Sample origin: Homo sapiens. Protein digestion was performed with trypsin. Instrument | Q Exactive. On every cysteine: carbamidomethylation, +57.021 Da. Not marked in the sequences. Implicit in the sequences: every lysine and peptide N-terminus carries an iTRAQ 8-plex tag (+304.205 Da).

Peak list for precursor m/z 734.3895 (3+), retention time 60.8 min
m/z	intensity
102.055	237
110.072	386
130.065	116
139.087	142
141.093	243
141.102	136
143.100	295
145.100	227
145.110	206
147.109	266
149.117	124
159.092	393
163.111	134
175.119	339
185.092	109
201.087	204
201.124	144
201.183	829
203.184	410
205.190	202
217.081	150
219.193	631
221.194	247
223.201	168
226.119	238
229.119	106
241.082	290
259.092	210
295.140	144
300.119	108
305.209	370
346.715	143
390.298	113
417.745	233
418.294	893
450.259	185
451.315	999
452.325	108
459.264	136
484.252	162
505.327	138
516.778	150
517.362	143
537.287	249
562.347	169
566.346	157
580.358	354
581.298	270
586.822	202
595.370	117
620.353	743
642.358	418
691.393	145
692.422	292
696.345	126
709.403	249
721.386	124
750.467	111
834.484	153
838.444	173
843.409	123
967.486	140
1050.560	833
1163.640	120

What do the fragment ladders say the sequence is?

Neutral mass 2200.147 Da (precursor m/z 734.3895, 3+).

y ladder from the C-terminus, baseline water + proton = 19.018:
y1 451.315: +432.297 = K(+304.21)
y2 580.358: +129.043 = E
y3 709.403: +129.045 = E
y4 838.444: +129.041 = E
y5 967.486: +129.042 = E
Taking the last y ion from MH+ leaves 1233.67 = a gap of unknown composition

b series, N-terminal residue first, counted from a proton (1.007):
b1 418.294: +417.287 = L/I with the terminal +304.21
b2 505.327: +87.033 = S
b3 620.353: +115.026 = D
b5 834.484: +214.131 = a gap that fits L/I + T (order open)
b7 1050.560: +216.076 = a gap that fits D + T, or E + S (order open)
b8 1163.640: +113.080 = L/I

b 1163.640 plus y 967.486 differs from the neutral mass plus two protons by 71.04 = A

Combined: LSD[214.131 Da][216.076 Da]LAEEEEK. These steps give only the mass of each gap. Each L may be isoleucine.

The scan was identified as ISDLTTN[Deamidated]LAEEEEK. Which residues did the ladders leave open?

The gap of 214.131 is LT, calculated 214.132.
The gap of 216.076 is TN[Deamidated], calculated 216.075.
Peptide mass: 2200.157 Da (calculated).

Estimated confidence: confident
Fragment matches: E immonium at 102.055; whole tag at 305.209; a1 at 390.298; b1 at 418.294; y1 at 451.315; y5^2 at 484.252; b2 at 505.327; y2-H2O at 562.347; y2 at 580.358; b3 at 620.353; y3-H2O at 691.393; y3 at 709.403; b5 at 834.484; y4 at 838.444; y5 at 967.486; b7 at 1050.560; b8 at 1163.640